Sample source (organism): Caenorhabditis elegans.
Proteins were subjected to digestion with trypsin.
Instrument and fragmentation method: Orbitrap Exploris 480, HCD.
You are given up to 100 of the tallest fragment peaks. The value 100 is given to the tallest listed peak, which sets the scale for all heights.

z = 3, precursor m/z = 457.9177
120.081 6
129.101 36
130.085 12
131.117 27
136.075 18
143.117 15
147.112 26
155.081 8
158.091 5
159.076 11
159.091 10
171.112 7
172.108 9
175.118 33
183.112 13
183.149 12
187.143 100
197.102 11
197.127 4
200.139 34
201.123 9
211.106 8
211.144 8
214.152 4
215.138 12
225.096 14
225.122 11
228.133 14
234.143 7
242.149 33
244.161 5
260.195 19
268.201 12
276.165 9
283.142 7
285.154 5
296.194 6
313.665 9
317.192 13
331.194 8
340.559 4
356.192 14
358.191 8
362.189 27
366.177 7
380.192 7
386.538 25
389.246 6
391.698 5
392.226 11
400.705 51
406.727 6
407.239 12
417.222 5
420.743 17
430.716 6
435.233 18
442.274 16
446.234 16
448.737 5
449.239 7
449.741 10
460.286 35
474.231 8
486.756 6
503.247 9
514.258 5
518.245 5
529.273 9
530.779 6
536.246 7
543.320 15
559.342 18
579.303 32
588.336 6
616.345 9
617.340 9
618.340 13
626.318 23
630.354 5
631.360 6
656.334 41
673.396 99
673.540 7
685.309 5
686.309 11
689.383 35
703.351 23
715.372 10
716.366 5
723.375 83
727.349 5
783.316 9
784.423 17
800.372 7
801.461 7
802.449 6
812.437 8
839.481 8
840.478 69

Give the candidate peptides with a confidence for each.
TLPLSHPPPQER (0.99)

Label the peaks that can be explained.
175.118 [y1], 529.273 [y4], 626.318 [y5], 313.665 [y5++], 723.375 [y6], 362.189 [y6++], 430.716 [y7++], 474.231 [y8++], 530.779 [y9++], 579.303 [y10++], 386.538 [y10+++], 215.138 [b2], 158.091 [y1-NH3], 197.127 [b2-H2O], 631.360 [b6-H2O], 187.143 [a2], 435.233 [int PLSH]